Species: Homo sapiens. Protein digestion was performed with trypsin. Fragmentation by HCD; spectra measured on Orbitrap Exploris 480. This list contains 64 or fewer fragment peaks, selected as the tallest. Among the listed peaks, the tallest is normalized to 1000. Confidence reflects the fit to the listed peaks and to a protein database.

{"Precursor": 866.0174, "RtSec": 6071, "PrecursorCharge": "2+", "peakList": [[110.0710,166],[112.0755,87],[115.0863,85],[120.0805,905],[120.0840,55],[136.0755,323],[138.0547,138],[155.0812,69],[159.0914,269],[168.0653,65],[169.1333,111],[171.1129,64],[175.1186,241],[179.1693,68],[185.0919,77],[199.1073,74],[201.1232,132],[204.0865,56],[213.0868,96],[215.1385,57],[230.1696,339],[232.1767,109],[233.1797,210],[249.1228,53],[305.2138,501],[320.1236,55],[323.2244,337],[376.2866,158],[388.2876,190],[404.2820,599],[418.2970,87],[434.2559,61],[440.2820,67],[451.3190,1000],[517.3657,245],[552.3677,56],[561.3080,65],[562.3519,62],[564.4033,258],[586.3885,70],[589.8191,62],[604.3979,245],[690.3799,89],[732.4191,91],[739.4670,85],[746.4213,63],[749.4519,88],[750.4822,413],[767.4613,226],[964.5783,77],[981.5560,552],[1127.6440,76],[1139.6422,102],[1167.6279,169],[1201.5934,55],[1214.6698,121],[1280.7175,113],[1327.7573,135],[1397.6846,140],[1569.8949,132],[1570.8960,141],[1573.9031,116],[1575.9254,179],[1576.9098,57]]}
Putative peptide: (tmtpro)-VLSYVDWIK(tmtpro)
P(correct): 99%
Mods: a TMTpro tag on the N-terminus and a TMTpro tag on K9
Molecular formula: C71[13C]14H133N13[15N]4O20
Backbone bonds with an ion: 7 of 8
Protein match: Complement C1r subcomponent-like protein (C1RL, Q9NZP8)
Protein positions: 472-480
Species: Homo sapiens
Observed mass: 1730.020 Da
Peak labels:
- 136.0755: Imm-Y
- 159.0914: Imm-W
- 201.1232: internal LS
- 305.2138: tag ion
- 376.2866: a1+
- 404.2820: b1+
- 451.3190: y1+
- 517.3657: b2+
- 564.4033: y2+
- 586.3885: b3-H2O+
- 604.3979: b3+
- 739.4670: a4+
- 749.4519: b4-H2O+
- 750.4822: y3+
- 767.4613: b4+
- 964.5783: y5+
- 981.5560: b6+
- 1127.6440: y6+
- 1139.6422: a7+
- 1167.6279: b7+
- 1214.6698: y7+
- 1280.7175: b8+
- 1327.7573: y8+